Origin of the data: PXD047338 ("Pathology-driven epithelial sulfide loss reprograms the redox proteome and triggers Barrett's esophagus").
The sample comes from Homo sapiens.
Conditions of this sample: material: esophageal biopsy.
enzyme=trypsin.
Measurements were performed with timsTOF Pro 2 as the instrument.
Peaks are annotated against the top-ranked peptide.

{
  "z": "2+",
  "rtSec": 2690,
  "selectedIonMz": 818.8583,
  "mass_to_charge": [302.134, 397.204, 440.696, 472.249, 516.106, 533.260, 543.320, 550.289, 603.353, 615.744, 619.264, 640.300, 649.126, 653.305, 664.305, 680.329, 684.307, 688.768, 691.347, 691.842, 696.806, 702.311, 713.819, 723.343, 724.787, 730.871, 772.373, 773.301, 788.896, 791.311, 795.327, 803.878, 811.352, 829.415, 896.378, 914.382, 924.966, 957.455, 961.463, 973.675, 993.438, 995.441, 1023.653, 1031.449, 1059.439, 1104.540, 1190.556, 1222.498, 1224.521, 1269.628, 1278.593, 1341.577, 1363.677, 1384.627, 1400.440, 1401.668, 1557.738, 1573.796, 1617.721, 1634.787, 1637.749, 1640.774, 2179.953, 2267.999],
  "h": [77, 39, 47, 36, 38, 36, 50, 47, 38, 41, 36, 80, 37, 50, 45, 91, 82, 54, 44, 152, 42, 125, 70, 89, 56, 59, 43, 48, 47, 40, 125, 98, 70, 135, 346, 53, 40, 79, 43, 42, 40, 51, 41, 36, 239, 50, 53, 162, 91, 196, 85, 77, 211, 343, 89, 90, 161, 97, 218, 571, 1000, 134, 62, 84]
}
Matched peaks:
| m/z | ion |
|---|---|
| 302.134 | b3 |
| 397.204 | b4-H2O |
| 795.327 | y7 |
| 896.378 | y8 |
| 995.441 | y9-CH4SO |
| 1059.439 | y9 |
| 1222.498 | y10 |
Possible sequences:
#1 TEALYYTDDTAM(+15.99)AR	90%
Chemical formula: C69H105N17O27S
Cleavages seen: 5 of 13
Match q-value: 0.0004
Residues whose order the peaks leave open: T1-A3, D8-R14